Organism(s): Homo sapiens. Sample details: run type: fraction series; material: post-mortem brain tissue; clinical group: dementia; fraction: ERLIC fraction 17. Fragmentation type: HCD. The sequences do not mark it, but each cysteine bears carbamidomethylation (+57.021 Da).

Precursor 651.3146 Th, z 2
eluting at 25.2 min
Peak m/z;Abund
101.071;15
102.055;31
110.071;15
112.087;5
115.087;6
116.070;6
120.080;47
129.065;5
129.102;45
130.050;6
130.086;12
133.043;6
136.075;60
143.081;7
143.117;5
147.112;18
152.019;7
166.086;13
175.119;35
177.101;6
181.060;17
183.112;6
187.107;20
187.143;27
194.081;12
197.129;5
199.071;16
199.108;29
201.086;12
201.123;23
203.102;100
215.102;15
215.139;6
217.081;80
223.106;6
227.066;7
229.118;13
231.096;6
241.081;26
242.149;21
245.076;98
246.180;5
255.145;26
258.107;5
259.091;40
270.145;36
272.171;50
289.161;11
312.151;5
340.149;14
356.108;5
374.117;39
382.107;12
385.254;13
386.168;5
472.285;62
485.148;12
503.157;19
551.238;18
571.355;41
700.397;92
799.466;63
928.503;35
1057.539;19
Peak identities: [(175.119, "y1"), (272.171, "y2"), (385.254, "y3"), (472.285, "y4"), (571.355, "y5"), (700.397, "y6"), (799.466, "y7"), (928.503, "y8"), (1057.539, "y9"), (245.076, "b2"), (374.117, "b3"), (503.157, "b4"), (255.145, "y2-NH3"), (227.066, "b2-H2O"), (356.108, "b3-H2O"), (485.148, "b4-H2O"), (217.081, "a2"), (183.112, "int. SL-H2O"), (187.107, "int. VS"), (201.123, "int. SL"), (229.118, "int. EV"), (231.096, "int. EE-CO"), (241.081, "int. EE-H2O"), (259.091, "int. EE"), (102.055, "immonium E"), (112.087, "immonium R-NH3")]
Rank 1: DEEEVEVSLPR (firm, 99%)
PTMs: none; Monoisotopic mass: 1300.6147 Da; Error: -0.0 ppm; Backbone bonds with an ion: 9 of 10; Protein's organism: Homo sapiens; Measured neutral mass: 1300.615 Da; Order taken from the database: D1-E2